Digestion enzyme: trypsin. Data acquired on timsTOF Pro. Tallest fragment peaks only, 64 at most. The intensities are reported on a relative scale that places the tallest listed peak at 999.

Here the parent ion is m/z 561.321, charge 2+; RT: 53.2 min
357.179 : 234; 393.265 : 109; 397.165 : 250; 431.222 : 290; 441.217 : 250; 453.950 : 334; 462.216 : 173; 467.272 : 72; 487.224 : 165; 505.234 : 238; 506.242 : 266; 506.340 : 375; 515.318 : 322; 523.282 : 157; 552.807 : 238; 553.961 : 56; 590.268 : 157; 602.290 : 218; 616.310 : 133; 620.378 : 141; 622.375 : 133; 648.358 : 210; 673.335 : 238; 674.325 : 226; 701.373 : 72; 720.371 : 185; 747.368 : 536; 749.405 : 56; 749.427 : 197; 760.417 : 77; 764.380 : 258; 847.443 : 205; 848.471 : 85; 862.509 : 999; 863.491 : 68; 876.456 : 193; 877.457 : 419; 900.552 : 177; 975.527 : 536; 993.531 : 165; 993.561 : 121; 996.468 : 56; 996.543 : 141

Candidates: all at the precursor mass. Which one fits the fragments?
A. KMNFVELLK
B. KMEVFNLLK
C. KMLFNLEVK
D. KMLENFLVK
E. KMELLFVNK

KMLENFLVK, option D. The counts of b and y ions that match are 3 for A, 3 for B, 5 for C, 8 for D and 4 for E.

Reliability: 99%
What each peak is:
ion	m/z
y7+	862.51
b8+	975.53
y4+	506.34
parent-NH3++	552.81
internal LEN	357.18
y6+	749.43
b7+	876.46
y8+	993.53
y5+	620.38
b5+	616.31
a7+	848.47